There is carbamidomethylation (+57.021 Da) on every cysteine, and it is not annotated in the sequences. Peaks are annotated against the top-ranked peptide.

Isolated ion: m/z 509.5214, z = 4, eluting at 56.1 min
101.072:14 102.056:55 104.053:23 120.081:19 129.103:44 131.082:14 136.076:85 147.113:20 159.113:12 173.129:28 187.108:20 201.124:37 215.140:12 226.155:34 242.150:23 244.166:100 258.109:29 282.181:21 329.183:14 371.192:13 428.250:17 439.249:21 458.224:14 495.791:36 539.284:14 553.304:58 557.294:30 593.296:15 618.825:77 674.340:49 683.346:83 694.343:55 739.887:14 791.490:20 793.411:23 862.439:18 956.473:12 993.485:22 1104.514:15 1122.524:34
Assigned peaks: imm. Q = 101.072; imm. E = 102.056; imm. M = 104.053; y1-H2O = 129.103; imm. Y = 136.076; y1 = 147.113; a2 = 159.113; SI-CO internal = 173.129; b2 = 187.108; SI internal = 201.124; y2-H2O = 226.155; y4-H2O++ = 242.150; y2 = 244.166; QE internal = 258.109; b3-H2O = 282.181; SIQ internal = 329.183; IQE internal = 371.192; b4 = 428.250; y7++ = 439.249; SIQE internal = 458.224; y8++ = 495.791; b5-H2O = 539.284; y9++ = 553.304; b5 = 557.294; y10++ = 618.825; y11-H2O++ = 674.340; y11++ = 683.346; y12++ = 739.887
Assignment: VSIQEIEMDIYRGEKPK
Confidence: 99%
PTMs: none
Molecular formula: C89H147N23O29S
Theoretical neutral mass: 2034.0456 Da
Mass error: +5.4 ppm
Bonds covered: 10 of 16
Protein: Uncharacterized protein LOC116294664 isoform X1 (LOC116294664, A0A6P8HZX9)
Observed mass: 2034.056 Da
Order not shown by the fragments: V1-S2, I3-Q4, Y11-K15

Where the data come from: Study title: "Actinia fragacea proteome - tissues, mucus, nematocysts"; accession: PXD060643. Organism: Actinia fragacea. Sample conditions: extract: SDT buffer protein extract, trypsin digest. The proteins were cleaved with trypsin. MS instrument: Q Exactive HF | fragmentation: HCD.